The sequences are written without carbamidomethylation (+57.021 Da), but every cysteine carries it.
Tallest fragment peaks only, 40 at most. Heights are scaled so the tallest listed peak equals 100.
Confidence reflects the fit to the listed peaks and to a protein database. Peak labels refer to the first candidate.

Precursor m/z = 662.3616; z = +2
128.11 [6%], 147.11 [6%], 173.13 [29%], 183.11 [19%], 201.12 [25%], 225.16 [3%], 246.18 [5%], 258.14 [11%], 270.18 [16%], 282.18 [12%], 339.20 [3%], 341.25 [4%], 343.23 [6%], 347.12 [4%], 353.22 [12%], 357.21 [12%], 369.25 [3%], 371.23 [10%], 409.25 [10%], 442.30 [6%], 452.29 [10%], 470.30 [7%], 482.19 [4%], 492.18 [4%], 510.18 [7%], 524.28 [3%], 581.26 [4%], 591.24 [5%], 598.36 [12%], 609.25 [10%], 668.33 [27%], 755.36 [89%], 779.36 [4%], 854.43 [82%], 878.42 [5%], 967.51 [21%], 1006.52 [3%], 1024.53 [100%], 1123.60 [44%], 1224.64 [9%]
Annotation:
147.11 y1
246.18 y2
409.25 y3
524.28 y4
668.33 y6
755.36 y7
854.43 y8
967.51 y9
1024.53 y10
1123.60 y11
1224.64 y12
201.12 b2
357.21 b4
470.30 b5
1006.52 y10-H2O
183.11 b2-H2O
282.18 b3-H2O
339.20 b4-H2O
452.29 b5-H2O
173.13 a2
442.30 a5
258.14 int TVG
270.18 int VGL
347.12 int SGSD
369.25 int VGLV
371.23 int TVGL
Assignment: VTVGLVSGSDYVK - 99%
Mods: none; Precursor error: +0.4 ppm; Protein: Phosphomannomutase (LOC113508098, A0A7E5X131); Observed mass: 1322.709 Da; Residues whose order the peaks leave open: G8-S9

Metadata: The study's record names Spodoptera frugiperda and Trichoplusia ni. Experimental condition: strain: High Five; material: cells; extract: tryptic peptides, high pH reversed-phase prefractionated; method: MaxQuant Andromeda peak list, HCD FTMS. The digesting enzyme was trypsin. Peaks come from MaxQuant's processed lists, in which most multiply charged fragments are given as 1+.